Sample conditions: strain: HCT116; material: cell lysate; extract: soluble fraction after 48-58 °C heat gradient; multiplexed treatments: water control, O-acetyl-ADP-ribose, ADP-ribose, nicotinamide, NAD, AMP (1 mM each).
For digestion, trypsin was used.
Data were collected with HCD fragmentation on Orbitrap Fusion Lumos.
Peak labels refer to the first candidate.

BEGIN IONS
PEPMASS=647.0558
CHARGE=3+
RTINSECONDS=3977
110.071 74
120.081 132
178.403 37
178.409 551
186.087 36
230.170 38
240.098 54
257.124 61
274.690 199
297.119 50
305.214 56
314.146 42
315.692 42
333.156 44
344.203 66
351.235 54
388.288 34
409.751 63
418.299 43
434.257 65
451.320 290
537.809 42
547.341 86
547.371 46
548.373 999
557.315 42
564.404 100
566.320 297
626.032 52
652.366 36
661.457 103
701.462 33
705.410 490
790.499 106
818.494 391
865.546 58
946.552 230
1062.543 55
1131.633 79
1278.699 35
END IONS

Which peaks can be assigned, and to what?
451.32: y1 +K(tmtpro); 548.37: y2 +P; 274.69: y2(2+); 661.46: y3 +L; 865.55: y5 +GF; 434.26: b1 +(tmtpro)-E; 547.34: b2 +L; 705.41: b4 +TG; 818.49: b5 +I; 946.55: b6 +Q; 1131.63: b8 +QG; 1278.70: b9 +F; 790.50: a5; 186.09: internal QG; 257.12: internal QQ; 314.15: internal QQG; 333.16: internal QGF; 120.08: imm(F); 305.21: whole tag

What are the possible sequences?
  (tmtpro)-ELTGIQQGFLPK(tmtpro) (0.99)